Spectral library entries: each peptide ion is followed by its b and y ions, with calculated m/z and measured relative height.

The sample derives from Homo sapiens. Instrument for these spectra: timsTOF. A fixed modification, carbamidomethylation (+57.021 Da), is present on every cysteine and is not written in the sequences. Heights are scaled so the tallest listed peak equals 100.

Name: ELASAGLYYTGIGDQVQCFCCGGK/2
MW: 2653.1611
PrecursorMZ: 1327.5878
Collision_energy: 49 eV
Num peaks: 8
401.203 90 b4
581.217 62 y5
642.346 89 b7
805.409 80 b8
888.316 72 y7
968.472 72 b9
1016.375 96 y8
1069.520 100 b10

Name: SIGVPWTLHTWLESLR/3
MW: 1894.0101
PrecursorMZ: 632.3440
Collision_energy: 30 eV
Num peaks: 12
258.145 26 b3
357.213 21 b4
504.278 27 y4
617.362 34 y5
721.383 59 y11++
769.909 100 y12++
803.441 23 y6
847.954 15 y14++
904.489 44 y7
904.496 10 y15++
1041.548 20 y8
1154.632 32 y9

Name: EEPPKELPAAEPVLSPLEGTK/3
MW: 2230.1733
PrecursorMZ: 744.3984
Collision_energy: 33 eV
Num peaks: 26
305.182 28 y3
496.258 11 b9++
520.803 100 y10++
531.777 30 b10++
547.309 14 y5
585.324 21 y11++
596.298 23 b11++
644.361 15 y6
644.825 51 b12++
694.359 17 b13++
704.888 32 y14++
710.336 28 b6
731.393 36 y7
823.420 20 b7
844.477 25 y8
938.525 10 y18++
943.546 15 y9
987.051 28 y19++
991.509 13 b9
992.517 9 b19++
1040.599 20 y10
1051.573 24 y20++
1062.547 31 b10
1169.641 9 y11
1191.589 10 b11
1240.678 10 y12

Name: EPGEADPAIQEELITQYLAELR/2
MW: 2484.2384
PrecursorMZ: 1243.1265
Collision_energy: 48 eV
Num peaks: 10
284.124 76 b3
288.203 24 y2
417.246 38 y3
488.283 78 y4
599.231 100 b6
601.367 96 y5
880.405 36 b9
993.536 18 y8
1106.620 56 y9
1379.633 35 b13

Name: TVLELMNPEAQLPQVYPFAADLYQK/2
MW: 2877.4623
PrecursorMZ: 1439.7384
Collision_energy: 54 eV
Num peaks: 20
275.171 21 y2
438.235 65 y3
443.250 55 b4
551.319 49 y4
556.334 38 b5
666.346 24 y5
687.375 42 b6
737.383 18 y6
801.417 100 b7
808.420 47 y7
955.488 32 y8
1027.513 33 b9
1052.541 16 y9
1098.550 22 b10
1215.604 40 y10
1226.609 27 b11
1314.673 35 y11
1339.693 40 b12
1539.784 16 y13
1663.872 15 b15

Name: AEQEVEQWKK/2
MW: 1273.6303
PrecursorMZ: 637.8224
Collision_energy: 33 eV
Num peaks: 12
201.087 54 b2
329.146 41 b3
458.188 89 b4
461.287 41 y3
589.346 29 y4
718.388 79 y5
814.358 88 b7
817.457 49 y6
946.499 100 y7
1000.437 31 b8
1074.558 41 y8
1128.532 36 b9

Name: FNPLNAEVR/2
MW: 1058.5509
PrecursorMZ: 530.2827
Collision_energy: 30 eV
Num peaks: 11
274.187 49 y2
359.171 25 b3
403.230 54 y3
472.255 35 b4
474.267 66 y4
588.310 41 y5
657.336 52 b6
701.394 18 y6
786.378 27 b7
798.447 100 y7
912.490 17 y8

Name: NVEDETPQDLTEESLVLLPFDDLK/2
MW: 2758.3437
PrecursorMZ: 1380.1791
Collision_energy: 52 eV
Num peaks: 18
343.161 25 b3
375.224 63 y3
458.188 100 b4
490.251 59 y4
587.231 46 b5
688.278 35 b6
734.372 86 y6
847.456 67 y7
913.390 59 b8
960.540 25 y8
1028.417 25 b9
1059.609 76 y9
1141.501 60 b10
1242.548 37 b11
1259.725 31 y11
1388.767 30 y12
1500.634 23 b13
1587.666 39 b14

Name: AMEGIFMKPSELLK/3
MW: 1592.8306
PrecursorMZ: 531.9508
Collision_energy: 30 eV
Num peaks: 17
260.197 49 y2
332.127 43 b3
389.149 27 b4
407.755 30 y7++
473.276 14 y8++
502.233 18 b5
502.324 15 y4
546.810 49 y9++
589.356 28 y5
603.352 60 y10++
631.862 55 y11++
686.408 100 y6
696.384 46 y12++
761.904 34 y13++
814.503 31 y7
945.544 18 y8
1092.612 36 y9

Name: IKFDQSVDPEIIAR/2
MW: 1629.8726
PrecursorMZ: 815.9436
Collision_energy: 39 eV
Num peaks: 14
246.156 63 y2
359.240 31 y3
472.324 63 y4
504.282 26 b4
698.420 100 y6
719.372 23 b6
813.446 31 y7
818.441 35 b7
912.515 42 y8
933.468 73 b8
999.547 15 y9
1127.605 31 y10
1242.632 37 y11
1389.701 27 y12

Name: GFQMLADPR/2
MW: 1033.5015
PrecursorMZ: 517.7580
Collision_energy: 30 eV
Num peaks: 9
205.097 74 b2
272.172 100 y2
333.156 45 b3
458.236 38 y4
464.196 26 b4
571.320 37 y5
648.317 17 b6
702.360 36 y6
830.419 17 y7

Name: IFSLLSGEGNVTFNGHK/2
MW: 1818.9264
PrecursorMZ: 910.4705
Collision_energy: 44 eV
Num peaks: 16
348.192 71 b3
455.236 43 y4
461.276 58 b4
574.360 35 b5
602.305 39 y5
661.392 51 b6
703.352 33 y6
847.456 57 b8
973.485 47 y9
1102.528 100 y10
1117.589 40 b11
1159.549 88 y11
1246.581 78 y12
1359.665 24 y13
1472.749 42 y14
1559.781 17 y15

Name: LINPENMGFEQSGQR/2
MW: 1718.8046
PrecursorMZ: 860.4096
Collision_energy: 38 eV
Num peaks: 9
360.199 65 y3
567.314 46 b5
681.357 91 b6
704.332 66 y6
812.397 55 b7
851.401 31 y7
908.422 100 y8
1039.463 44 y9
1379.601 31 y12